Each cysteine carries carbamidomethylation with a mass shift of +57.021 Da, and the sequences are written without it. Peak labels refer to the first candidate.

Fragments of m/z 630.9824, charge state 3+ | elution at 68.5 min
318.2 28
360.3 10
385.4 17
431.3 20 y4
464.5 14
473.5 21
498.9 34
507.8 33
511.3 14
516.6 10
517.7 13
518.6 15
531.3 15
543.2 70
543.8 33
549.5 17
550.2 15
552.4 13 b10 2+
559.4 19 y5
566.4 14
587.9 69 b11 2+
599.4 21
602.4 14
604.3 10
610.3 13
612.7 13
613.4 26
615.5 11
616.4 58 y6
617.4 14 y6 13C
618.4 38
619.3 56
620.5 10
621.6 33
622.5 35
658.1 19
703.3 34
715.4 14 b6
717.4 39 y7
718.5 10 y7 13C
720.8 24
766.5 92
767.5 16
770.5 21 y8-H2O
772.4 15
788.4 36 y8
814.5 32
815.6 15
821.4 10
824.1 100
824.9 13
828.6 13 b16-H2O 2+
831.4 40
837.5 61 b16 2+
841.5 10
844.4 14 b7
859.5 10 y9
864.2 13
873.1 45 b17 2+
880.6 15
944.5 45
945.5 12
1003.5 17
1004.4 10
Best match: HGLPYFETSAATGQNVAK
Confidence: 0.99
Formula: C84H127N23O27 | Precursor mass error: -1.0 ppm | Cleavages seen: 10 of 17 | Observed mass: 1889.925 Da | Order not fixed by the main ion series: H1-F6, T8-S9, N15-V16

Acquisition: The biological material was derived from Magallana gigas. Experimental condition: material: gill mitochondria; extract: phosphoprotein-enriched mitochondrial proteins. Proteolysis was carried out with trypsin. Fragmented by CID. Expect fragment mass errors of up to 0.5 m/z.